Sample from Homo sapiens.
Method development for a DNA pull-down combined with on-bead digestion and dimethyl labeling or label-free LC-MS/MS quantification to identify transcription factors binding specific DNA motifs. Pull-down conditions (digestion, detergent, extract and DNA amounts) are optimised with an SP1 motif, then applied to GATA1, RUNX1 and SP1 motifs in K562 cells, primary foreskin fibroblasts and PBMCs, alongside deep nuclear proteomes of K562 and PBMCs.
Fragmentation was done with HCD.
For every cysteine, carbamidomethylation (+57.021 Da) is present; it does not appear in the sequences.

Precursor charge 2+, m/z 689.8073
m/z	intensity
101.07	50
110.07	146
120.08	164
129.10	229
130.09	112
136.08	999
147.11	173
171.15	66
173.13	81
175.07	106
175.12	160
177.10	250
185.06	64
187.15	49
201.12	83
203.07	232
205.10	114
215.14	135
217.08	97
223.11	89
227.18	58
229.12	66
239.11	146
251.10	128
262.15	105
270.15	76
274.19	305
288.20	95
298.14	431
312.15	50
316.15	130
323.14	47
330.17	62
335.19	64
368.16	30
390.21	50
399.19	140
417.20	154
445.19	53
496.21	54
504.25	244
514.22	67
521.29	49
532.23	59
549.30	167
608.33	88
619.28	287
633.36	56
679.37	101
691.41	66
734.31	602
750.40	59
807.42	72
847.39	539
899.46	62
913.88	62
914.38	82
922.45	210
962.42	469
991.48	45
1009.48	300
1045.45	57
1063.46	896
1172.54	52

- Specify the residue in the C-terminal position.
  Arginine, R.

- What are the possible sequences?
  DSITDLDDNQSR
Assignment confidence: confident, 99%

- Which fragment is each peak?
  y1 175.12, y2 262.15, y3 390.21, y4 504.25, y5 619.28, y6 734.31, y7 847.39, y8 962.42, y9 1063.46, b2 203.07, b3 316.15, b4 417.20, y9-H2O 1045.45, b2-H2O 185.06, b3-H2O 298.14, b4-H2O 399.19, b5-H2O 514.22, a2 175.07, int. SI-CO 173.13, int. IT-CO 187.15, int. SI 201.12, int. IT 215.14, int. TD 217.08, int. DL 229.12, int. ITD-H2O 312.15, int. ITD 330.17, int. TDLD 445.19, Q immonium 101.07

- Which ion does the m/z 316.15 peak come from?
  m/z 316.15 is assigned as b3, that is, the first 3 residues (DSI), charge 1+.